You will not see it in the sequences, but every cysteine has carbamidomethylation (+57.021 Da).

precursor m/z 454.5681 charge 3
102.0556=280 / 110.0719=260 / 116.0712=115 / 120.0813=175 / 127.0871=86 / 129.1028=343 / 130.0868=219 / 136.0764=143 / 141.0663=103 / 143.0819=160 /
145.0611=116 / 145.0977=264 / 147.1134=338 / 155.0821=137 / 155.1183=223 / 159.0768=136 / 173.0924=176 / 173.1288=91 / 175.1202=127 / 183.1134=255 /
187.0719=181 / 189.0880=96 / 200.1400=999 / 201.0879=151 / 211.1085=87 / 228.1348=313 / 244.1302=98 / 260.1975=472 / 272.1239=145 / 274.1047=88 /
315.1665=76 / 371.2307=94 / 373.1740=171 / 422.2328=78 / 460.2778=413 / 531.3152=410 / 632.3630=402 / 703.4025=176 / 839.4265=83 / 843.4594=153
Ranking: {"NLSGEGTATAAEIK": "firm, 99%"}
Calculated monoisotopic mass: 1360.6834 Da; Mass error: -0.7 ppm; Matched intensity: 80%; Bond coverage: 8 of 13; Protein: Iron-sulfur cluster biogenesis chaperone, mitochondrial (FUG_LOCUS356128, A0A2H3G1T1); Residues: 618-631; Organism: Gibberella zeae; Measured neutral mass: 1360.682 Da
Explained peaks: 102.06 is Imm-E | 129.10 is y1-18 | 130.09 is y1-17 | 141.07 is int(GT-18) | 143.08 is int(AA) | 145.06 is int(SG) | 145.10 is int(TA-28) | 147.11 is y1 | 155.08 is int(TA-18) | 159.08 is int(GT) | 173.09 is int(TA) | 187.07 is int(GE) | 200.14 is a2 | 201.09 is int(AE) | 211.11 is b2-17 | 228.13 is b2 | 244.13 is int(ATA) | 260.20 is y2 | 272.12 is int(AAE) | 274.10 is int(SGE) | 315.17 is b3 | 371.23 is y3-18 | 373.17 is int(TAAE) | 422.23 is y9-18^2+ | 460.28 is y4 | 531.32 is y5 | 632.36 is y6 | 703.40 is y7 | 843.46 is y9-18

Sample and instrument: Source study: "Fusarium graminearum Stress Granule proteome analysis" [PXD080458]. The origin of the sample is Fusarium graminearum. Experimental condition: extract: stress granule-enriched fraction. Proteins were digested with trypsin. The measurements were made on Q Exactive.